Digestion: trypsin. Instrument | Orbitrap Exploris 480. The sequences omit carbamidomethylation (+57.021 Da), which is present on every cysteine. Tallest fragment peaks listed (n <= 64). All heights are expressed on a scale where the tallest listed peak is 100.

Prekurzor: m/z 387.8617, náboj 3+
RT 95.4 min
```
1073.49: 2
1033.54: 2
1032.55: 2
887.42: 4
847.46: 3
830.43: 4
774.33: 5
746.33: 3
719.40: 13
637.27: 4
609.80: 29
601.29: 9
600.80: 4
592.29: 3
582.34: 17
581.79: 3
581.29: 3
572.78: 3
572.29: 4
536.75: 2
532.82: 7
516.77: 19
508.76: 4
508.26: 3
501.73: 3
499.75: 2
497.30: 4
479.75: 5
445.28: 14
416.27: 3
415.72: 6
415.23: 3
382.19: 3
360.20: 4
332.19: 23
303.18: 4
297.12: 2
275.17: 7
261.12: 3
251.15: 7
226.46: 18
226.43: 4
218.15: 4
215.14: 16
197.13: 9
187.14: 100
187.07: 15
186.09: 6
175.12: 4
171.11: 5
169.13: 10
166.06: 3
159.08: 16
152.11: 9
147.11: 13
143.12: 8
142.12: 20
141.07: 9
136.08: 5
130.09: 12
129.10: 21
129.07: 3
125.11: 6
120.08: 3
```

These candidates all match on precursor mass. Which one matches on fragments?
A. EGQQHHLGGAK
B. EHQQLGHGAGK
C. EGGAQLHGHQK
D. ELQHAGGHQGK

EGQQHHLGGAK, listed as A. b and y ion matches: 13 for A, 6 for B, 9 for C and 5 for D.

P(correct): 99%
Ions assigned:
147.11	y1
218.15	y2
275.17	y3
332.19	y4
445.28	y5
582.34	y6
719.40	y7
360.20	y7²⁺
847.46	y8
1032.55	y10
516.77	y10²⁺
187.07	b2
887.42	b8
129.10	y1-H2O
130.09	y1-NH3
830.43	y8-NH3
415.72	y8-NH3²⁺
479.75	y9-NH3²⁺
508.26	y10-NH3²⁺
297.12	b3-H2O
159.08	a2
382.19	p-NH3³⁺
186.09	int. GGA
1033.54	y10 M+1